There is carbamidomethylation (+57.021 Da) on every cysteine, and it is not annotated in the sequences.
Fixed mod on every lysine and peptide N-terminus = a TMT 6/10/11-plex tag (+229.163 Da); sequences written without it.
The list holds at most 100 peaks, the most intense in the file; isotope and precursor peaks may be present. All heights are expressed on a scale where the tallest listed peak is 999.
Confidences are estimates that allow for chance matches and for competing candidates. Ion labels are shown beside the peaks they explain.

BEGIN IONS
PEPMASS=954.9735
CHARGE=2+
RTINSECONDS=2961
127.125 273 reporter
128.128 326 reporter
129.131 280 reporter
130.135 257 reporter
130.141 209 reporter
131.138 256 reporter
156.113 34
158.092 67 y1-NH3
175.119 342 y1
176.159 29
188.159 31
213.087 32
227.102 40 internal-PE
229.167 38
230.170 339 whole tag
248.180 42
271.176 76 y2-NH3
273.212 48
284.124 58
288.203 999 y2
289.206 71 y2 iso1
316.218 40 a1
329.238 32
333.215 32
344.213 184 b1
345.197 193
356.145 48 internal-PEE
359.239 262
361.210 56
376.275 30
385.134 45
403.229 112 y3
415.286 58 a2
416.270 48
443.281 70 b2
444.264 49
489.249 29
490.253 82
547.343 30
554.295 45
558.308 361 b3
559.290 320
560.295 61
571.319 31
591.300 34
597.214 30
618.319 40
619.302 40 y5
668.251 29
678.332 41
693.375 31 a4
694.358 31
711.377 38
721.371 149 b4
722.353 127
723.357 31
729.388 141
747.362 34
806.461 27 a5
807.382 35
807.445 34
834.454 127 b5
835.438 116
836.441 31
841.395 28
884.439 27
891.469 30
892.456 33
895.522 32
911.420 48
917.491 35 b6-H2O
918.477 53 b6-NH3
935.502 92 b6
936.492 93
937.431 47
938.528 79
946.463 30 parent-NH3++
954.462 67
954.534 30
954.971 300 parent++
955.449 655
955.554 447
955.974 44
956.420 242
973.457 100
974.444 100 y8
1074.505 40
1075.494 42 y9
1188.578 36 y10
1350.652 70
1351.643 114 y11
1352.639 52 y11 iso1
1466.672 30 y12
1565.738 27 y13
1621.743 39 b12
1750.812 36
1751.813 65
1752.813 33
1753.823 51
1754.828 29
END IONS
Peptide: NVDYLTPEETN[Deamidated]DLR, 0.85
Mods: deamidation on N11
Mass error: +0.5 ppm
Backbone bonds with an ion: 10 of 13
Protein: Hemocyanin type 1 (A0A7R6RYX0)
Precursor neutral mass: 1907.932 Da
Order taken from the database: P7-E9, T10-N11

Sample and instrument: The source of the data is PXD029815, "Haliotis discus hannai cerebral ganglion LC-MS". The sample material stems from Haliotis discus hannai. Recorded for this sample: run type: fraction series; material: cerebral ganglion; time of day: 00:00 (group D) and 12:00 (group L) mixed in TMT set. Proteolysis was carried out with trypsin. Note that the data were acquired on LTQ FT with HCD fragmentation.